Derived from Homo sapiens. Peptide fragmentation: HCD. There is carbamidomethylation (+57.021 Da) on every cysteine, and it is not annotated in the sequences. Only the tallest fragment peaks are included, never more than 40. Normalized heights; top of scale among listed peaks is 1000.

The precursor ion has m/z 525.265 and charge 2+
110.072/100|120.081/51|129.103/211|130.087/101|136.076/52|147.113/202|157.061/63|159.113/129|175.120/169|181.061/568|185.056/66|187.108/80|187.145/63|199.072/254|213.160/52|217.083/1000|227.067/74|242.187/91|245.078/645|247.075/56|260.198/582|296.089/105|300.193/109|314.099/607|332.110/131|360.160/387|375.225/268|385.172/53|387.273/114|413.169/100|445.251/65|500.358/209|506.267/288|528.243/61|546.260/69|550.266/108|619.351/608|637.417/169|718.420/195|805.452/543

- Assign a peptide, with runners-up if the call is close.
    DESVLMDLK | 99%

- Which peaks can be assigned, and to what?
  147.113 y1 +K
260.198 y2 +L
375.225 y3 +D
506.267 y4 +M
619.351 y5 +L
718.420 y6 +V
805.452 y7 +S
245.078 b2 +DE
332.110 b3 +S
129.103 y1-H2O
130.087 y1-NH3
242.187 y2-H2O
227.067 b2-H2O
314.099 b3-H2O
413.169 b4-H2O
217.083 a2
159.113 internal SV-CO
187.108 internal SV
213.160 internal VL
247.075 internal MD
300.193 internal SVL
360.160 internal LMD

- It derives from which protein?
  Probable ATP-dependent RNA helicase DDX41 (DDX41, Q9UJV9), residues 541 to 549.

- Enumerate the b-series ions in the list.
  b2 and b3.

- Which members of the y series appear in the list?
  y1, y2, y3, y4, y5, y6 and y7.

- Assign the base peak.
  The ion observed at m/z 217.083 is a2. It represents the first 2 residues (DE), charge 1+, minus CO.